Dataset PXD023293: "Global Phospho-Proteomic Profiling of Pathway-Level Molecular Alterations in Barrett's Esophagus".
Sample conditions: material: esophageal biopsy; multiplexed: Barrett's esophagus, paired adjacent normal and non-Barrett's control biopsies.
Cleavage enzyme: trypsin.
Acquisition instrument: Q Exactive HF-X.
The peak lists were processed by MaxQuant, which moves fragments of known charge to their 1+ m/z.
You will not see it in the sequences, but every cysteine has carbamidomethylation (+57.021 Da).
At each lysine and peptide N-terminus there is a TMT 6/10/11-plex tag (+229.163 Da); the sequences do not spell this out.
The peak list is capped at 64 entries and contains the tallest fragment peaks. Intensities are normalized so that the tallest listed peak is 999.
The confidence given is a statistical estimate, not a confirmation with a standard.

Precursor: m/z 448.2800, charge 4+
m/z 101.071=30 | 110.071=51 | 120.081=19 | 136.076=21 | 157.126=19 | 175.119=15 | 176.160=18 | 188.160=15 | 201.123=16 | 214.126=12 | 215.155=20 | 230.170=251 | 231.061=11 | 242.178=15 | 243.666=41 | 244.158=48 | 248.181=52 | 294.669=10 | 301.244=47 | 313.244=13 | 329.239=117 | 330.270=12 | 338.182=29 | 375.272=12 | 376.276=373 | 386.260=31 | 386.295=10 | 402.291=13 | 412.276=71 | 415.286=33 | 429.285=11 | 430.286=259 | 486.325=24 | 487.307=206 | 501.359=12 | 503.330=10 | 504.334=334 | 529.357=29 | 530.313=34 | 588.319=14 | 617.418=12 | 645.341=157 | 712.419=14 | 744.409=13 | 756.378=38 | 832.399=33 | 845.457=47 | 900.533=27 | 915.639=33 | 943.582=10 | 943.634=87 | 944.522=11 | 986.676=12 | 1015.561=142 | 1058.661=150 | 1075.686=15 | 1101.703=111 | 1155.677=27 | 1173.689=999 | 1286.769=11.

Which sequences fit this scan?
VTVGKDDIQK
Est. probability: 99%
Other contenders: none close

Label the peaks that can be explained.
1173.69 is b7, 376.28 is y1, 504.33 is y2, 430.29 is b2, 230.17 is intact tag, 487.31 is y2-NH3, 645.34 is int. GKDD, 1058.66 is b6, 329.24 is b1, 943.63 is b5, 412.28 is b2-H2O, 244.16 is y2-NH3++, 301.24 is a1, 530.31 is int. GKD, 415.29 is int. GK, 915.64 is a5, 101.07 is imm. Q, 529.36 is b3, 1155.68 is b7-H2O, 486.33 is y2-H2O, 201.12 is int. TV, 588.32 is int. KDD, 402.29 is a2, 617.42 is y3, 501.36 is a3, 1286.77 is b8, 231.06 is int. DD